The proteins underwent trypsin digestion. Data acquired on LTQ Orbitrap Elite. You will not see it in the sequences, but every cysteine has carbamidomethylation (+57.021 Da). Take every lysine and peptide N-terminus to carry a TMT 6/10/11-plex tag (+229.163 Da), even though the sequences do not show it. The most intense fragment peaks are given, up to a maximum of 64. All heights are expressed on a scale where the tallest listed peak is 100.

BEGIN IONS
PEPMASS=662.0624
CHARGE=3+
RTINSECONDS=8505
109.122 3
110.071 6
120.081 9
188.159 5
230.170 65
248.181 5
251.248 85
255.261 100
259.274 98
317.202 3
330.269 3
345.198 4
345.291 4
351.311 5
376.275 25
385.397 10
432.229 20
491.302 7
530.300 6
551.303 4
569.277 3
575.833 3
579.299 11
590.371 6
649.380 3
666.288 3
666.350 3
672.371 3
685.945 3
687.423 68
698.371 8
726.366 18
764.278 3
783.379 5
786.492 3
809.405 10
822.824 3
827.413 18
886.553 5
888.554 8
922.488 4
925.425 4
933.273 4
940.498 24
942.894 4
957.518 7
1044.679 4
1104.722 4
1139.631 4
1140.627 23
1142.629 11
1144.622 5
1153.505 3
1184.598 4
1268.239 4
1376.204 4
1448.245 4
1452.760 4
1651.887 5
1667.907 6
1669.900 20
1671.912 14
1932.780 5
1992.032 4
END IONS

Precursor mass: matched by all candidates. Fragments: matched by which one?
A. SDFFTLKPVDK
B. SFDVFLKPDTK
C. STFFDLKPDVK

Candidate A: SDFFTLKPVDK. b and y ions with a match: 12 for A, 3 for B and 8 for C.

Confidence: firm, 99%
Identified fragments: 687.423 y4 | 230.170 tag ion | 376.275 y1 | 940.498 b6 | 432.229 b2 | 827.413 b5 | 726.366 b4 | 579.299 b3 | 809.405 b5-H2O | 120.081 immonium F | 698.371 a4 | 491.302 y2 | 590.371 y3 | 551.303 a3 | 922.488 b6-H2O | 1044.679 y5 | 317.202 b1 | 649.380 b7(2+)